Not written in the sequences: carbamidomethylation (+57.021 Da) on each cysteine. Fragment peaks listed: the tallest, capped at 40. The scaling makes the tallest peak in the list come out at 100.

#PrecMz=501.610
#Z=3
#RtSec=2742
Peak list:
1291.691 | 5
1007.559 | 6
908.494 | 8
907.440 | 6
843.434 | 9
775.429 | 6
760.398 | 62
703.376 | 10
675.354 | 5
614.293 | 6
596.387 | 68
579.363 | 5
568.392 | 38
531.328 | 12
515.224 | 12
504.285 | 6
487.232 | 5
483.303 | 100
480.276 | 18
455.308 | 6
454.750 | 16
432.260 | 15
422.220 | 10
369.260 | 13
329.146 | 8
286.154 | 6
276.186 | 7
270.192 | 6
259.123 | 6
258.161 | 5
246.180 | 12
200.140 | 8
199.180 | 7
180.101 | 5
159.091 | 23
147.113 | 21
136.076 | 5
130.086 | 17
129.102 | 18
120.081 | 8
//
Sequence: RLVNLM[+15.9949]GGDVWVK [very strong, 99%]
Mods: oxidation on M6
Elemental formula: C67H111N19O18S
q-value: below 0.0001
Neutral mass: 1501.808 Da
Order not shown by the fragments: R1-L2, G8-D9
Peaks accounted for:
483.30 → b4
596.39 → b5
760.40 → y7
568.39 → a5
159.09 → imm(W)
147.11 → y1
129.10 → y1-H2O
480.28 → p-CH4SO+++
130.09 → y1-NH3
432.26 → y3
369.26 → b3
531.33 → y4
246.18 → y2
703.38 → y6
843.43 → y8-CH4SO
908.49 → b9-CH4SO
329.15 → GGDV internal
907.44 → y8
286.15 → VW internal
1007.56 → b10-CH4SO
455.31 → a4
270.19 → b2
258.16 → VW-CO internal
579.36 → b5-NH3

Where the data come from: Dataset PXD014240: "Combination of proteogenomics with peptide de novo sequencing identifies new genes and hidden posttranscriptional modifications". This sample is of Sordaria macrospora origin. Sample conditions: strain: R19027 (wild type); genotype: wild type; genome: PRJNA391581; material: mycelium; time: 7 days; medium: BMM liquid medium; method: trypsin digestion, pH 8. Digestion enzyme: trypsin.